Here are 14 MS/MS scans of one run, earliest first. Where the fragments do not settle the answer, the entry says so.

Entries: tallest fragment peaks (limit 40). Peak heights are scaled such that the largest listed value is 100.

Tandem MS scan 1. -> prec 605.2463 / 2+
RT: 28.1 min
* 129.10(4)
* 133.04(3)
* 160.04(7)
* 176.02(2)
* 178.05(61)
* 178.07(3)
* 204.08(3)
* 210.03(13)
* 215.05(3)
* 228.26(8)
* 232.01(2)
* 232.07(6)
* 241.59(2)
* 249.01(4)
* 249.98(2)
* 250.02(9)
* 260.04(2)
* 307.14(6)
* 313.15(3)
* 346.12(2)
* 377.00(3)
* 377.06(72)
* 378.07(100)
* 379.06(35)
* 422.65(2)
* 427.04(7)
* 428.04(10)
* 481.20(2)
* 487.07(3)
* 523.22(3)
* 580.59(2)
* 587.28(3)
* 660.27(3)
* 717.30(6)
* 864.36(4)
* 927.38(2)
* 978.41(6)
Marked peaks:
ion	m/z
y1-H2O	129.10
immonium C(cam)	133.04
a2	204.08
b2	232.07
y2	307.14
b3	346.12
y4	523.22
y5	660.27
y6	717.30
y7	864.36
y8	978.41
Leading candidate: AC[+57.0215]NFGHSEC[+57.0215]K
Estimated confidence: highly likely, 90%
Calculated monoisotopic mass: 1208.4703 Da
Bond coverage: 6 of 9
Order not fixed by the main ion series: A1-C2, S7-E8, C9-K10

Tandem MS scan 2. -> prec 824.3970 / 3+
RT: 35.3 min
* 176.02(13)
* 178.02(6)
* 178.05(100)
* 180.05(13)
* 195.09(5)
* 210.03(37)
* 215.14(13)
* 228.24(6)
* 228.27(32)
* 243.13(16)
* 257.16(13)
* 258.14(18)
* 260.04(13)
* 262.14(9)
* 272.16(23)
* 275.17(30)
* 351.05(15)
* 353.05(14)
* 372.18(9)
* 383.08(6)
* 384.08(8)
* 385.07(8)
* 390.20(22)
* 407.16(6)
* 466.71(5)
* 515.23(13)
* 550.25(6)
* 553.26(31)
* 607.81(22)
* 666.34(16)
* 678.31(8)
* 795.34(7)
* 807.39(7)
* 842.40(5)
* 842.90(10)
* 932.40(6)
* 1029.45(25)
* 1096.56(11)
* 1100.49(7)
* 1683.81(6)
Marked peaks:
ion	m/z
a2	215.14
b2	243.13
y2	262.14
b3	372.18
y8++	466.71
y9++	515.23
y7	795.34
y16++	842.40
y16++ 13C	842.90
y8	932.40
y9	1029.45
y10	1100.49
y16	1683.81
Leading candidate: IEEADTKPTTNGIAPHTDSTEDK selected as M+1
Estimated confidence: highly likely, 90%
Calculated monoisotopic mass: 2469.1507 Da
Bond coverage: 8 of 22
Order not fixed by the main ion series: I1-E2, A4-K7, P8-I13, T17-E21, D22-K23

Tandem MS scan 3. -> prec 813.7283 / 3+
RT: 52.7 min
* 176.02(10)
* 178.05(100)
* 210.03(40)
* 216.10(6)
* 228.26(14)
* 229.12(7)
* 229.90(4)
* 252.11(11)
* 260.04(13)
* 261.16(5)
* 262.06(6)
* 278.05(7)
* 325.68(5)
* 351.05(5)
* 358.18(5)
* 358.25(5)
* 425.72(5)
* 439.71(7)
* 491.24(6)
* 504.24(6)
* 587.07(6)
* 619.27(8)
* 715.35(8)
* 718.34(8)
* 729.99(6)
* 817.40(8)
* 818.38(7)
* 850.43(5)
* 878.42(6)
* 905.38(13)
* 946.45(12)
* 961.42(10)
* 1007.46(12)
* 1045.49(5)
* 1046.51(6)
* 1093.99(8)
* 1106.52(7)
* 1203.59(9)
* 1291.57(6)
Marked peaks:
ion	m/z
y3	261.16
b7++	358.18
b8++	439.71
y5	504.24
y6	619.27
b7	715.35
y7	718.34
y8	817.40
a8	850.43
b8	878.42
y9	946.45
b9	1007.46
b10	1106.52
y12	1203.59
Leading candidate: TSRGGQQYEVQGTVEVVDQDGGK selected as M+2
Estimated confidence: almost certain, 99%
Calculated monoisotopic mass: 2436.1517 Da
Bond coverage: 11 of 22
Order not fixed by the main ion series: T1-Q7, G12-V14, Q19-D20, G21-K23

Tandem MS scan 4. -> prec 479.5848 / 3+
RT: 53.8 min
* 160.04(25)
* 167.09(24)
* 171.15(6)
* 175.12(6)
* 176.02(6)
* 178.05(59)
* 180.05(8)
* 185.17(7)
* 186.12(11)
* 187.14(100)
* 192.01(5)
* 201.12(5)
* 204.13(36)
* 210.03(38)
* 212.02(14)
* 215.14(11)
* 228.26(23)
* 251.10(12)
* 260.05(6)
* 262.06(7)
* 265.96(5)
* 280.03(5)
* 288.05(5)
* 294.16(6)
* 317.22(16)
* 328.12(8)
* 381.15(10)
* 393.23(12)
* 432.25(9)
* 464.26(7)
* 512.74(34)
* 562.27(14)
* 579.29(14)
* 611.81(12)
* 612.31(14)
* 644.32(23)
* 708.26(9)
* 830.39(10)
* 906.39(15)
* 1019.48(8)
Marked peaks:
ion	m/z
y2-H2O	186.12
a2	187.14
y2	204.13
b2	215.14
int(VH[+57.0215])	294.16
y3	317.22
int(DPD)	328.12
int(H[+57.0215]AD)	381.15
int(VVH[+57.0215])	393.23
y4	432.25
int(VVH[+57.0215]A)	464.26
y9++	512.74
y10++	562.27
y11++	611.81
y11++ 13C	612.31
y6	644.32
y8	830.39
Leading candidate: TLVVH[+57.0215]ADPDDLGK
Estimated confidence: more likely than not, 75%

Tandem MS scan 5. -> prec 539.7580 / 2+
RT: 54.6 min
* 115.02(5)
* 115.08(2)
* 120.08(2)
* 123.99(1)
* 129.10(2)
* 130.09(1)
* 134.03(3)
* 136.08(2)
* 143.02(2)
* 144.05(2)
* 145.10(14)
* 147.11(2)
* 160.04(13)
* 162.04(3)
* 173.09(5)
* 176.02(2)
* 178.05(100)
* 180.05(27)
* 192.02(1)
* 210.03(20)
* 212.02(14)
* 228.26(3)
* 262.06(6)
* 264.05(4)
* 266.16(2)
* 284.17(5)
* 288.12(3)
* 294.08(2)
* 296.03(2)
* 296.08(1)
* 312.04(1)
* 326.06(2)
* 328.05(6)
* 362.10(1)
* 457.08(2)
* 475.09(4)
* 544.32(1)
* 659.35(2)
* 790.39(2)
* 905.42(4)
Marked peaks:
ion	m/z
immonium F	120.08
y1-H2O	129.10
y1-NH3	130.09
a2	145.10
y1	147.11
b2	173.09
y2-H2O	266.16
y2	284.17
b3	288.12
y4	544.32
y5	659.35
y6	790.39
y7	905.42
Leading candidate: TADMDFLHK selected as M+1
Estimated confidence: highly likely, 90%
Calculated monoisotopic mass: 1076.4961 Da
Bond coverage: 6 of 8
Order not fixed by the main ion series: T1-A2, F6-L7

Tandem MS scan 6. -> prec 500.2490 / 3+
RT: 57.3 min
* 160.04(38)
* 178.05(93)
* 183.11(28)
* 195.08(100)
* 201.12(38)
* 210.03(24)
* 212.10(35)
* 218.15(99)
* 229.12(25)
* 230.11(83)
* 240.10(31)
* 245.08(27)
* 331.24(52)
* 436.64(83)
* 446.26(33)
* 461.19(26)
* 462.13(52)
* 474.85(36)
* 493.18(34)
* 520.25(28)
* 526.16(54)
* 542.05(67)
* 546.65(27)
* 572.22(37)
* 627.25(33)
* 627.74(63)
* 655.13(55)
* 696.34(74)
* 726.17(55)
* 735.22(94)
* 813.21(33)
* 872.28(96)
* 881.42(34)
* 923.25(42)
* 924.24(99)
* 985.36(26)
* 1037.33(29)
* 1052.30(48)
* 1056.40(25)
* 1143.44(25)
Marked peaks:
ion	m/z
a2	201.12
b2	229.12
y5	696.34
y7	881.42
Leading candidate: LDEFLANPETH[+57.0215]R
Estimated confidence: less likely, 30%
Other possibilities: LDEFLANPE[+57.0215]THR [less likely, 5%]

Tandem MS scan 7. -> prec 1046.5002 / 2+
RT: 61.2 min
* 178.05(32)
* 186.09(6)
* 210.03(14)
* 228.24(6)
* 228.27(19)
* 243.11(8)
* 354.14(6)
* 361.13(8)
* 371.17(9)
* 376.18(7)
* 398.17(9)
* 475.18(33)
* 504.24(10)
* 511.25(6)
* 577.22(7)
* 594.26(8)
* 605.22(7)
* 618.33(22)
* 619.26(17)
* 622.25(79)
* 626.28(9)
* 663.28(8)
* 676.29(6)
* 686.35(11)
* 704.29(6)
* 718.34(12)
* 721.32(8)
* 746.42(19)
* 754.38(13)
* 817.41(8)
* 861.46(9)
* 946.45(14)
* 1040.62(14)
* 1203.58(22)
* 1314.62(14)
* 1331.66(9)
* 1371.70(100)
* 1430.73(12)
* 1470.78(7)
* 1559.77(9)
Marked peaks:
ion	m/z
b3	361.13
int(PGNE)	398.17
b4	475.18
y4-NH3	504.24
int(PGNEI)	511.25
a5	594.26
b5-NH3	605.22
y5	618.33
b5	622.25
int(PGNEID)	626.28
y12++	686.35
b6-NH3	704.29
b6	721.32
y6	746.42
y7	861.46
y12	1371.70
y13	1470.78
Leading candidate: [+57.0215]-SSENFVPGNEIDKPC[+57.0215]TIK
Estimated confidence: less likely, 30%
Other possibilities: SSE[+57.0215]NFVPGNEIDKPC[+57.0215]TIK [less likely, 5%]

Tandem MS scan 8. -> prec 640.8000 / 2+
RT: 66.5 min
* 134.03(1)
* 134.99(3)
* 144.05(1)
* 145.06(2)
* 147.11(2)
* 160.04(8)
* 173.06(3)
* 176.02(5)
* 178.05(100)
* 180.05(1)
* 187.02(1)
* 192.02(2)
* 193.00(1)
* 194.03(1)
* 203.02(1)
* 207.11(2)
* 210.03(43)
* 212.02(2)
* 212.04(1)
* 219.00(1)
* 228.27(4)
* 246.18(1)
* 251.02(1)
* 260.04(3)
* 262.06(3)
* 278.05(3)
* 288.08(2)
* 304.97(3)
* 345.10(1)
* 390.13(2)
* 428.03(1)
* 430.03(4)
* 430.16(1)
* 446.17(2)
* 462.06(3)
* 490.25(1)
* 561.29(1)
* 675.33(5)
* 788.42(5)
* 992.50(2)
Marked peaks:
ion	m/z
a2	145.06
y1	147.11
b2	173.06
y2	246.18
b3	288.08
b4	345.10
y4	490.25
y5	561.29
y6	675.33
y7	788.42
y9	992.50
Leading candidate: DGDGFLNADEVK selected as M+1
Estimated confidence: highly likely, 90%
Calculated monoisotopic mass: 1278.5728 Da
Bond coverage: 9 of 11
Order not fixed by the main ion series: D1-G2, D9-E10

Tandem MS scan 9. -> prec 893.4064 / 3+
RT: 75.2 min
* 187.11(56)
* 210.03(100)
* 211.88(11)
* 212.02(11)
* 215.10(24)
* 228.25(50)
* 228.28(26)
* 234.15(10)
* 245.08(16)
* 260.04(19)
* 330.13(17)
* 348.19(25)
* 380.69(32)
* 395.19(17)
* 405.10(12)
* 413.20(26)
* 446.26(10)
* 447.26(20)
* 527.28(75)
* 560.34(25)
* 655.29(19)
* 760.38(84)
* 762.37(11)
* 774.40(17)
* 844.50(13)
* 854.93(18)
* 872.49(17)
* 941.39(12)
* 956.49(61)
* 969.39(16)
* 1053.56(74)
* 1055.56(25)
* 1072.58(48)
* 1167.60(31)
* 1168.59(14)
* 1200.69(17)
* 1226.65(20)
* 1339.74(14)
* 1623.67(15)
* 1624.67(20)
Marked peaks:
ion	m/z
a2	187.11
b2	215.10
int(DE)	245.08
b3	330.13
y6++	380.69
y9++	527.28
y6	760.38
y8	956.49
b9	969.39
y9	1053.56
y10	1167.60
b15	1623.67
b15 13C	1624.67
Leading candidate: DVDEC[+57.0215]AAAHPPC[+57.0215]SVNPPVPC[+57.0215]LNTR selected as M+2
Estimated confidence: highly likely, 90%
Calculated monoisotopic mass: 2675.1890 Da
Bond coverage: 7 of 23
Order not fixed by the main ion series: D1-V2, E4-H9, P10-V14, P17-V18, P19-R24

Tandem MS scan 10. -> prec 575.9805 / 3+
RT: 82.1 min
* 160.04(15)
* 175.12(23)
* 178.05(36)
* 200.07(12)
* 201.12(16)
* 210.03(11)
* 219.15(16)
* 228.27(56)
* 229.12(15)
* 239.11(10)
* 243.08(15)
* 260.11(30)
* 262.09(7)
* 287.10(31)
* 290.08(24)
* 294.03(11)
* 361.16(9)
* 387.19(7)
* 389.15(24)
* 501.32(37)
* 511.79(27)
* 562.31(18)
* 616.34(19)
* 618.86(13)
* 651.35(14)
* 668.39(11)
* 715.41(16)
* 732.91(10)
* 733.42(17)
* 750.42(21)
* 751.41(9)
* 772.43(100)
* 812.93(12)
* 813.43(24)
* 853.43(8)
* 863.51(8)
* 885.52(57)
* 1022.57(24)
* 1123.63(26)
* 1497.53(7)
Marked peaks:
ion	m/z
y1	175.12
int(EV-CO)	201.12
int(EV)	229.12
int(TH)	239.11
b2	260.11
int(C[+57.0215]E)	290.08
a3	361.16
b3	389.15
y4	501.32
y9++	511.79
y10++	562.31
y5	616.34
y11++	618.86
y12++	668.39
y6	715.41
y13++	732.91
y7	772.43
y14++	812.93
y14++ 13C	813.43
y8	885.52
y9	1022.57
y10	1123.63
Leading candidate: VC[+57.0215]EVLTHLGVDVQVR selected as M+2
Estimated confidence: almost certain, 99%
Calculated monoisotopic mass: 1722.9087 Da
Bond coverage: 12 of 14
Order not fixed by the main ion series: V12-V14

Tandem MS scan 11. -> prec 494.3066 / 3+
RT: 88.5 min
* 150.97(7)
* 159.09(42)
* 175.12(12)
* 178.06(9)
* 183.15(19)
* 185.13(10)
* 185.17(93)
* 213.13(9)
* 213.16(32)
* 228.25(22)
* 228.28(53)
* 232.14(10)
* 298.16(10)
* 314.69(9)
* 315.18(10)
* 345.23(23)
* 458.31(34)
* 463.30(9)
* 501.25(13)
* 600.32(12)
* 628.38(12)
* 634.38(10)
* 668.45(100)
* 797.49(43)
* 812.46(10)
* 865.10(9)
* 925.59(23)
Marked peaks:
ion	m/z
immonium W	159.09
y1	175.12
a2	185.17
b2	213.16
y2	232.14
int(WK)	315.18
y3	345.23
y4	458.31
y8++	463.30
int(GWKE)	501.25
y11++	634.38
y6	668.45
y7	797.49
y8	925.59
Leading candidate: LVVGWKEPIIIGR selected as M+1
Estimated confidence: almost certain, 99%
Calculated monoisotopic mass: 1478.8973 Da
Bond coverage: 8 of 12
Order not fixed by the main ion series: L1-V2, V3-W5, P8-I9

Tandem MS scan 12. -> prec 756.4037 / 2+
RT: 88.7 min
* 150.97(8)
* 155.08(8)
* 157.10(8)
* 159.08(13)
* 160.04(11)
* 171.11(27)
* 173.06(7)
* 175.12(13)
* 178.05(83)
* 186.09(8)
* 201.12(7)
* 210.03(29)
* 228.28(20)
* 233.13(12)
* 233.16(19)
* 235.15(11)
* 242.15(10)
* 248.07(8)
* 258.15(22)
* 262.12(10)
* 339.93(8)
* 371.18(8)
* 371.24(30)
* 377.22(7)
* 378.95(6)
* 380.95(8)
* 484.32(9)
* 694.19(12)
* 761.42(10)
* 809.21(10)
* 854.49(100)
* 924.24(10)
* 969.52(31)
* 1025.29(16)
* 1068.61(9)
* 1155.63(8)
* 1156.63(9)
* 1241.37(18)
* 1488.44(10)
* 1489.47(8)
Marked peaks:
ion	m/z
b2	171.11
y1	175.12
b3	242.15
y3	371.24
y4	484.32
y7	854.49
y8	969.52
y10	1155.63
y10 13C	1156.63
Leading candidate: GLAN[+0.9840]SVDPC[+57.0215]LLPVR
Estimated confidence: about even, 50%
Other possibilities: GLANSVDPC[+57.0215]LLPVR selected as M+1 [about even, 40%]

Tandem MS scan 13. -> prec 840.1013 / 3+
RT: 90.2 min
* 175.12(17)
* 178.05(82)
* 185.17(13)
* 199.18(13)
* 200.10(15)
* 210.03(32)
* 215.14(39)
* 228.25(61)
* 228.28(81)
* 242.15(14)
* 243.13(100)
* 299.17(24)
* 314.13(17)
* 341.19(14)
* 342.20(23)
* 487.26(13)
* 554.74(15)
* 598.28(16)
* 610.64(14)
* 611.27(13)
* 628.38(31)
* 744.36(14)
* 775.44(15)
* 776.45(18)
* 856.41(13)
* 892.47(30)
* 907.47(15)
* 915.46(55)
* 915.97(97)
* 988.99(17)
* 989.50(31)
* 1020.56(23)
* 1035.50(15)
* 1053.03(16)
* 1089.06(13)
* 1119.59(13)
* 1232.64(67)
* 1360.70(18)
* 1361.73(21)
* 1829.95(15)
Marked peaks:
ion	m/z
y1	175.12
a2	215.14
b2	243.13
int(VAQ)	299.17
int(PES)	314.13
b3	342.20
int(PESGVQ)	598.28
y7	892.47
y16++	915.46
y16++ 13C	915.97
y17++	988.99
y17++ 13C	989.50
y8	1020.56
y18++	1053.03
y10	1232.64
y11	1360.70
Leading candidate: LEVAQFPESGVQPDKPC[+57.0215]TFLVR selected as M+1
Estimated confidence: highly likely, 90%
Calculated monoisotopic mass: 2516.2733 Da
Bond coverage: 10 of 21
Order not fixed by the main ion series: L1-E2, P7-V11, P13-D14, P16-V21

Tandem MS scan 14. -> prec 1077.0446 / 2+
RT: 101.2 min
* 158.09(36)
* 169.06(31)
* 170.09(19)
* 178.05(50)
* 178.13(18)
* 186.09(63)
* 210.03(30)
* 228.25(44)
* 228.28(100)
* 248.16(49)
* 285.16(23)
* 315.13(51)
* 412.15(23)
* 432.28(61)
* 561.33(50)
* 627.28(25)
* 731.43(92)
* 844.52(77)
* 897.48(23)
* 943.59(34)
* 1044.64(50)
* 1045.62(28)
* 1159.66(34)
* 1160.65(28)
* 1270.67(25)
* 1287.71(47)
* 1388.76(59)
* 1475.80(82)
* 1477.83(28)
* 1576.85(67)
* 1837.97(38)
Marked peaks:
ion	m/z
a2	158.09
b2-NH3	169.06
b2	186.09
y2	248.16
b3	315.13
b5-NH3	412.15
y4	432.28
y5	561.33
y7	731.43
y8	844.52
y9	943.59
y10	1044.64
y11	1159.66
y12	1287.71
y13	1388.76
y14	1475.80
y15	1576.85
y18	1837.97
Leading candidate: NAEGGFTSTQDTVLGLEALTK selected as M+1
Estimated confidence: almost certain, 99%
Calculated monoisotopic mass: 2151.0695 Da
Bond coverage: 14 of 20
Order not fixed by the main ion series: N1-A2, G4-F6, G15-L16, A18-L19, T20-K21

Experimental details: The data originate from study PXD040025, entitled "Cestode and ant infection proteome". Source species: Temnothorax nylanderi. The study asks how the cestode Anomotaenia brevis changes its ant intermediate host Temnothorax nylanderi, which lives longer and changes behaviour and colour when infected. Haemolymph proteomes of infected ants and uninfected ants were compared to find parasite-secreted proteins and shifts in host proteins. The proteins were cleaved with trypsin. Acquired on Q Exactive HF with HCD.